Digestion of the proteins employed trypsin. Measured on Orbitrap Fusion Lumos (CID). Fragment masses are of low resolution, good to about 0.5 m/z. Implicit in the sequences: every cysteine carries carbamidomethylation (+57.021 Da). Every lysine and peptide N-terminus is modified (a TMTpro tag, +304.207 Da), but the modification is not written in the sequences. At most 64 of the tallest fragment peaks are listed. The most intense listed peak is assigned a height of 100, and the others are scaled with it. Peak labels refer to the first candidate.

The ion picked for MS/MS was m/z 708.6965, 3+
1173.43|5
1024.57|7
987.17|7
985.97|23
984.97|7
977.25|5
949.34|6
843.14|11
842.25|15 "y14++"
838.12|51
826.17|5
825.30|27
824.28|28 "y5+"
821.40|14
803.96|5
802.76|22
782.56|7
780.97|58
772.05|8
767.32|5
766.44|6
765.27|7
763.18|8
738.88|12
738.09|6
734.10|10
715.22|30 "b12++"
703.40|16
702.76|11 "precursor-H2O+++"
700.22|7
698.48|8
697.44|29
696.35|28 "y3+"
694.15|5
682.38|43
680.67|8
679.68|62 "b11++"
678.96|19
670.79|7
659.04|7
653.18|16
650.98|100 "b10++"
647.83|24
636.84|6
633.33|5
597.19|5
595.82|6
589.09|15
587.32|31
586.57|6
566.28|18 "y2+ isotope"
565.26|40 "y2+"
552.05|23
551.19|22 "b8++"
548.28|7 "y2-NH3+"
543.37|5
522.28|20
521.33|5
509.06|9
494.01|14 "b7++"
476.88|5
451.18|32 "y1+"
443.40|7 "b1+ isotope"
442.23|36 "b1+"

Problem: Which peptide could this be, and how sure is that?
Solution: HPGDFGADAQGAMNK, confident

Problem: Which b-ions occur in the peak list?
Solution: b1, b7, b8, b10, b11 and b12.